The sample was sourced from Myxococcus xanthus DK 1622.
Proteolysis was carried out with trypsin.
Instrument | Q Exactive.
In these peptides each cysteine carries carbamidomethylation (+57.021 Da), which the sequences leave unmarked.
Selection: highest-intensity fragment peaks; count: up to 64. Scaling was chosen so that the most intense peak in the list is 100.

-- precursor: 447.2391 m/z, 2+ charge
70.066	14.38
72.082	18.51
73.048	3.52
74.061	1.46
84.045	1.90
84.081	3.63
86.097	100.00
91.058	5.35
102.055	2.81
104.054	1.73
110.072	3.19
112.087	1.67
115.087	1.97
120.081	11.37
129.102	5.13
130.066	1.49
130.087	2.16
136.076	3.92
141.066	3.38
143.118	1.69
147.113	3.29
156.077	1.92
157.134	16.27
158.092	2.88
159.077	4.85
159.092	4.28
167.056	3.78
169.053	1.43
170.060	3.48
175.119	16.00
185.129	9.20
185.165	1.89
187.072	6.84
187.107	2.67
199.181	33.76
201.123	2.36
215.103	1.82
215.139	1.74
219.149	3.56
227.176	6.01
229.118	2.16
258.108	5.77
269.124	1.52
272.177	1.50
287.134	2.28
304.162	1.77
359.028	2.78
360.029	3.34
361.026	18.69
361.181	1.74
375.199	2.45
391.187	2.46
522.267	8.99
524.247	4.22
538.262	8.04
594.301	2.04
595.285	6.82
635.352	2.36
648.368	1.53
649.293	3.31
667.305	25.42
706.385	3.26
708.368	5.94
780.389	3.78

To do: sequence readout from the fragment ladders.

The 2+ precursor at m/z 447.2391 corresponds to a neutral mass of 892.464 Da.

Series: y; read from: C-terminus; start: water plus a proton (19.018):
y1 175.119: +156.101 = R
y2 304.162: +129.043 = E
y4 538.262: +234.100 = a gap (could be A + Y, or F + S, or H + P, in either order)
y5 667.305: +129.043 = E
y6 780.389: +113.084 = L/I
Gap from the last y ion to MH+: 113.08 = L/I

Putting the steps together: LLE(234.100 Da)ER. This is not a full sequence. Each L may be isoleucine.

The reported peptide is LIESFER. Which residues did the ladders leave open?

SF accounts for the 234.100 gap (calc. 234.100).
Whole peptide: calculated 892.465 Da, measured 892.464.

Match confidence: 0.99
Fragment matches:
- 175.119: y1
- 304.162: y2
- 538.262: y4
- 667.305: y5
- 780.389: y6
- 227.176: b2
- 158.092: y1-NH3
- 287.134: y2-NH3
- 649.293: y5-H2O
- 199.181: a2
- 84.045: immonium E-H2O
- 86.097: immonium L/I
- 102.055: immonium E
- 112.087: immonium R-NH3
- 120.081: immonium F